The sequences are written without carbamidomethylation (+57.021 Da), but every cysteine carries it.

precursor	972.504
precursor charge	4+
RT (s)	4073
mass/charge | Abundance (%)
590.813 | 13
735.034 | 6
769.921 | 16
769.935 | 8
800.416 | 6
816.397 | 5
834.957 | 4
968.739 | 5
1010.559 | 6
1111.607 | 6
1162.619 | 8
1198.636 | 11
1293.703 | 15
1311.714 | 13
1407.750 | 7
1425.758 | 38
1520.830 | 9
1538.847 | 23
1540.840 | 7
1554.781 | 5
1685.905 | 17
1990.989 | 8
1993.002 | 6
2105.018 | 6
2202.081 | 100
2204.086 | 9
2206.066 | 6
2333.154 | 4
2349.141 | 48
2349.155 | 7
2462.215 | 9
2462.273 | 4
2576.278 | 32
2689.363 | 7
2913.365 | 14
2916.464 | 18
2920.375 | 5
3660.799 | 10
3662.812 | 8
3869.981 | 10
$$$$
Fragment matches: 590.81 b11-H2O++ | 769.92 b14++ | 800.42 b7 | 834.96 b15-NH3++ | 1010.56 b9 | 1111.61 b10 | 1198.64 b11 | 1293.70 b12-H2O | 1311.71 b12 | 1407.75 b13-H2O | 1425.76 b13 | 1520.83 b14-H2O | 1538.85 b14 | 1685.91 b15 | 1990.99 y17 | 2105.02 y18 | 2202.08 y19 | 2349.14 y20 | 2462.22 y21 | 2576.28 y22 | 2689.36 y23 | 3660.80 y32
Rank 1: LINDTKDPITSINLFPNPVIDILHVTNM(ox)TSEDYK (fairly high)
Modifications: oxidation on M28 | Molecular formula: C173H276N42O57S | Calculated monoisotopic mass: 3885.9710 Da | Cleavages seen: 11 of 33 | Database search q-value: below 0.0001 | Organism: Chryseobacterium nematophagum | Measured neutral mass: 3885.987 Da | Residues whose order the peaks leave open: N3-D7, P8-I9, P18-K34

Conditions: The biological material was derived from Chryseobacterium nematophagum. Recorded for this sample: material: culture supernatant (secreted proteins); genotype: wild type; time: overnight culture; extract: TCA precipitation. The digest was prepared with trypsin. What were the spectra measured on? timsTOF HT.